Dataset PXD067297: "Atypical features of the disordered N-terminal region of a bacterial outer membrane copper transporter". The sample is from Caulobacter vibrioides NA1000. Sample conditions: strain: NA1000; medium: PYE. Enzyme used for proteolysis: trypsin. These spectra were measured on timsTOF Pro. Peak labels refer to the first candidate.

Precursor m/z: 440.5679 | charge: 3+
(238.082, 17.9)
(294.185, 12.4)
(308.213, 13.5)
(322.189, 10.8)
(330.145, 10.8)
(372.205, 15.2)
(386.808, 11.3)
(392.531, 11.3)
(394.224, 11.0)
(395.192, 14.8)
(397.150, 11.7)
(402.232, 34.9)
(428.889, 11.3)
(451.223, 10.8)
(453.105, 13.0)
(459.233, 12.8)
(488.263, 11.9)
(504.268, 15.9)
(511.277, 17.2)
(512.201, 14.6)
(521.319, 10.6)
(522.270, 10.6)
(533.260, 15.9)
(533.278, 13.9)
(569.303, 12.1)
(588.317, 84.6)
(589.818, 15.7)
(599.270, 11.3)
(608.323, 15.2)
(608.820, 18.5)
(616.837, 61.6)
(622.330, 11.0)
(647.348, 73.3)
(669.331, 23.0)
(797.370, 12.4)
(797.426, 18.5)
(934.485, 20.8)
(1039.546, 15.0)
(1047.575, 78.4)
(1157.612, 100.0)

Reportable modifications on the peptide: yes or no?
The answer is no.

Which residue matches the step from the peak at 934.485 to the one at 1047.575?
Delta = 113.090; match: leucine or isoleucine (L/I) (residue mass 113.084).

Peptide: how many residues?
11 residues in total.

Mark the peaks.
451.22 y3 +FER
647.35 y5 +PV
402.23 y6++ +R
934.49 y7 +M
1047.58 y8 +L
588.32 y9++ +Q
616.84 y10++ +G
533.28 y4-NH3
459.23 y7-NH3++
1157.61 y9-H2O
608.32 y10-NH3++
608.82 y10-NH3++ M+1

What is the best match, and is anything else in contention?
* SGQLMRPVFER, probability 0.99

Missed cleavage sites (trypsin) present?
No, none.

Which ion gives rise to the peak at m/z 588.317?
That peak, m/z 588.317, is y9++: the last 9 residues (QLMRPVFER), charge 2+.

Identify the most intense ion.
The m/z 1157.612 peak is y9-H2O, meaning the last 9 residues (QLMRPVFER), charge 1+ after loss of water.

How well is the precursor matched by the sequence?
The expected m/z is 440.5678, making the error +0.2 ppm.